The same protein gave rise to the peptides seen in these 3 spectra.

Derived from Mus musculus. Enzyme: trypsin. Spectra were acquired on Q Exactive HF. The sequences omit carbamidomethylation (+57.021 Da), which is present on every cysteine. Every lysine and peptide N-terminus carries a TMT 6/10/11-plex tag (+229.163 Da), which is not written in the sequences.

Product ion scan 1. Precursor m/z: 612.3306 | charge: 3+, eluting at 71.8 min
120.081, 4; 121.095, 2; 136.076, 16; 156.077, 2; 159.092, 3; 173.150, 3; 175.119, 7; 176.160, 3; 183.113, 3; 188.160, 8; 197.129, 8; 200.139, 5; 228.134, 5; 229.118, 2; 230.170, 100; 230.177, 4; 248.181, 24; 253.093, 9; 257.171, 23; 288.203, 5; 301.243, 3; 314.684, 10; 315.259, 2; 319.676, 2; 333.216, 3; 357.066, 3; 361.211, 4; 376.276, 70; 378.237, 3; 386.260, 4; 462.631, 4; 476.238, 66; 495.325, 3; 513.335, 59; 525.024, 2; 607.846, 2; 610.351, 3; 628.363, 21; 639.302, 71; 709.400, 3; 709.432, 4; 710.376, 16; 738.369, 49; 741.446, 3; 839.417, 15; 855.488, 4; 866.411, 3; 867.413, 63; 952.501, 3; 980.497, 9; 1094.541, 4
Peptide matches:
1. MDYVEINIDHK	near certain
Ions assigned: 376.276 is y1+ +K, 513.335 is y2+ +H, 257.171 is y2++, 628.363 is y3+ +D, 314.684 is y3++, 741.446 is y4+ +I, 855.488 is y5+ +N, 361.211 is b1+ +M, 476.238 is b2+ +D, 639.302 is b3+ +Y, 738.369 is b4+ +V, 867.413 is b5+ +E, 980.497 is b6+ +I, 1094.541 is b7+ +N, 495.325 is y2-H2O+, 610.351 is y3-H2O+, 333.216 is a1+, 710.376 is a4+, 839.417 is a5+, 952.501 is a6+, 200.139 is internal-IN-CO, 228.134 is internal-IN, 229.118 is internal-VE, 253.093 is internal-DH, 136.076 is Y immonium, 230.170 is tag ion

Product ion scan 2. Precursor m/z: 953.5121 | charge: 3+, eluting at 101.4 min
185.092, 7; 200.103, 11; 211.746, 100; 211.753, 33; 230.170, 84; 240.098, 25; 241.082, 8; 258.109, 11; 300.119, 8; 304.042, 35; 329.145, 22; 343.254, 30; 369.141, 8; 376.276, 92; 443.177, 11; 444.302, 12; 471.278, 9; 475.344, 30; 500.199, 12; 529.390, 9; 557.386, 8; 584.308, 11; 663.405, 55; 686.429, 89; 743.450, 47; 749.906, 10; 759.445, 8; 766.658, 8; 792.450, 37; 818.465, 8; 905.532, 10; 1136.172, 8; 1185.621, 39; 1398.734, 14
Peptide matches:
1. ITLEGPTEDVNVAQEQIEGMVK	near certain
Ions assigned: 376.276 is y1+ +K, 475.344 is y2+ +V, 663.405 is y4+ +GM, 792.450 is y5+ +E, 905.532 is y6+ +I, 343.254 is b1+ +I, 444.302 is b2+ +T, 557.386 is b3+ +L, 686.429 is b4+ +E, 743.450 is b5+ +G, 1185.621 is b9+, 1398.734 is b11+ +VN, 529.390 is a3+, 200.103 is internal-AQ, 240.098 is internal-QE-H2O, 258.109 is internal-QE, 329.145 is internal-DVN, 443.177 is internal-PTED, 230.170 is tag ion

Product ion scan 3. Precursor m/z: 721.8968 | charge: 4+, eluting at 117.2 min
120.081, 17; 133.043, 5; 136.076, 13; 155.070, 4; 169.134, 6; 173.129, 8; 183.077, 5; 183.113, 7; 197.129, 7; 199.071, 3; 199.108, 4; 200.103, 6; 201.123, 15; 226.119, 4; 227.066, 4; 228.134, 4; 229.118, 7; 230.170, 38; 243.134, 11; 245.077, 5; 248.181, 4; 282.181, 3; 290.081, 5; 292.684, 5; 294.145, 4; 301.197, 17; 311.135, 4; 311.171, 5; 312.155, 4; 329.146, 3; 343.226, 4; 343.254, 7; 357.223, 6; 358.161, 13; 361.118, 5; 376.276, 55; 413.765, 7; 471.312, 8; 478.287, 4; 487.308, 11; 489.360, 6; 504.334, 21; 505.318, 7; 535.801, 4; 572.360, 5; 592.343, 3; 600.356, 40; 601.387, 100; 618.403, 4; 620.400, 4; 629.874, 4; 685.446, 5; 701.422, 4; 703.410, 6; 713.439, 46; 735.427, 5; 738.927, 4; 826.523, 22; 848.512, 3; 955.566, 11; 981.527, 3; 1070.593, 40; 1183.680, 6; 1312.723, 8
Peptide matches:
1. IQEIIEDLEAQVTVECAIPQK	near certain
Ions assigned: 376.276 is y1+ +K, 504.334 is y2+ +Q, 601.387 is y3+ +P, 301.197 is y3++, 343.254 is b1+ +I, 471.312 is b2+ +Q, 600.356 is b3+ +E, 713.439 is b4+ +I, 826.523 is b5+ +I, 955.566 is b6+ +E, 1070.593 is b7+ +D, 1183.680 is b8+ +L, 1312.723 is b9+ +E, 487.308 is y2-NH3+, 292.684 is y3-NH3++, 572.360 is a3+, 685.446 is a4+, 173.129 is internal-VT-CO, 183.113 is internal-VT-H2O, 200.103 is internal-AQ, 201.123 is internal-VT, 226.119 is internal-PQ, 227.066 is internal-ED-H2O, 228.134 is internal-QV, 229.118 is internal-DL, 243.134 is internal-EI, 245.077 is internal-ED, 282.181 is internal-AIP, 290.081 is internal-EC, 311.135 is internal-EAQ-H2O, 329.146 is internal-EAQ, 358.161 is internal-IED, 361.118 is internal-ECA, 133.043 is C(cam) immonium, 230.170 is tag ion

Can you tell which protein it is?
Vigilin (Hdlbp, Q8VDJ3).

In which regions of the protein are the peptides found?
ITLEGPTEDVNVAQEQIEGMVK (408-429), MDYVEINIDHK (435-445), IQEIIEDLEAQVTVECAIPQK (863-883).

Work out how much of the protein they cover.
The peptides include 54 of the 1268 residues of the protein (4%).